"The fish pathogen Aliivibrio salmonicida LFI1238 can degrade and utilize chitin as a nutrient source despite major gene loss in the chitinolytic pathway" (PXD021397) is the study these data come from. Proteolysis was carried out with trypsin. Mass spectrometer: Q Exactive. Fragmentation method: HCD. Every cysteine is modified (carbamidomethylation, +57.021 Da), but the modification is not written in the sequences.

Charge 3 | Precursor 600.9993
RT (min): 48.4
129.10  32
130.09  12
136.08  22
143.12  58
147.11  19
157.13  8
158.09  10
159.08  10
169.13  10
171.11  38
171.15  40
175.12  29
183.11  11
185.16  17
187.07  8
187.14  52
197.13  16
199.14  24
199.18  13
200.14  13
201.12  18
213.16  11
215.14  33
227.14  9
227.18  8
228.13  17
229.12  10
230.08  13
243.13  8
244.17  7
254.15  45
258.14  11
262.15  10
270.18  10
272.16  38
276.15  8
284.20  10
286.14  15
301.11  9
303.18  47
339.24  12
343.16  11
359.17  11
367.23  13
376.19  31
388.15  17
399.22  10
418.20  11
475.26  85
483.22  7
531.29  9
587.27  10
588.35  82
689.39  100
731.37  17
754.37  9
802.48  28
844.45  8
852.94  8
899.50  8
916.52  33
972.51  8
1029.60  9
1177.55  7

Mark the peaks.
175.12 is y(1)+, 262.15 is y(2)+, 376.19 is y(3)+, 475.26 is y(4)+, 588.35 is y(5)+, 689.39 is y(6)+, 802.48 is y(7)+, 916.52 is y(8)+, 1029.60 is y(9)+, 171.11 is b(2)+, 272.16 is b(3)+, 158.09 is y(1)-NH3+, 359.17 is y(3)-NH3+, 899.50 is y(8)-NH3+, 254.15 is b(3)-H2O+, 367.23 is b(4)-H2O+, 754.37 is b(8)-H2O+, 143.12 is a(2)+, 244.17 is a(3)+, 159.08 is internal-SA, 183.11 is internal-LS-H2O, 185.16 is internal-LV-CO, 187.14 is internal-LT-CO, 197.13 is internal-LT-H2O, 200.14 is internal-LN-CO, 201.12 is internal-LS, 213.16 is internal-LV, 215.14 is internal-LT, 228.13 is internal-LN, 229.12 is internal-DL, 230.08 is internal-ND, 301.11 is internal-AND, 343.16 is internal-NDL, 388.15 is internal-SAND

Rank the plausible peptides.
1. GLTLSANDLNLTLVNSR	very high, 99%